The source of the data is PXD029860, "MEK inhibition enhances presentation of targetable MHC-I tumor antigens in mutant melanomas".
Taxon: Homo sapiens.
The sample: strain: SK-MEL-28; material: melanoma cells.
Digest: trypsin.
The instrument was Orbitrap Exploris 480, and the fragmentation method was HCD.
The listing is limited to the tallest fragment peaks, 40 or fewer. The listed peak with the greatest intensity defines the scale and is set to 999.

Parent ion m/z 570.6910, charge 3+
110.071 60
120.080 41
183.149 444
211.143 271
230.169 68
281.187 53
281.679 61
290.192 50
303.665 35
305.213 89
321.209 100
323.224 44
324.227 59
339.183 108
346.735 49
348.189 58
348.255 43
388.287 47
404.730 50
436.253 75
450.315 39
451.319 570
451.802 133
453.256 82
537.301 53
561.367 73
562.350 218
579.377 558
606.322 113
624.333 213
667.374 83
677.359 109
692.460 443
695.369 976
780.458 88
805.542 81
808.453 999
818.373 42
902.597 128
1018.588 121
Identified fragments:
y1	451.319
y2	579.377
y2 2+	290.192
y3	692.460
y3 2+	346.735
y4	805.542
y5	902.597
y5 2+	451.802
b1	436.253
b2	537.301
b3	624.333
b4	695.369
b5	808.453
b7	1018.588
y2-H2O	561.367
y2-NH3	562.350
y2-NH3 2+	281.679
b3-H2O	606.322
b4-H2O	677.359
a4	667.374
a5	780.458
int. LP-CO	183.149
int. LP	211.143
int. LPI	324.227
whole tag	305.213
What it could be: {"[TMTpro]-MTSALPIIQK[TMTpro]": "highly likely"}
Modifications: a TMTpro tag on the N-terminus and a TMTpro tag on K10; Chemical formula: C65[13C]14H138N14[15N]4O20S; Calculated mass: 1709.0407 Da; Error: +6.1 ppm; Intensity explained: 87%; Bonds covered: 9 of 9; Protein match: Perilipin-2 (PLIN2, Q99541); Residues: 62-71; Protein's organism: Homo sapiens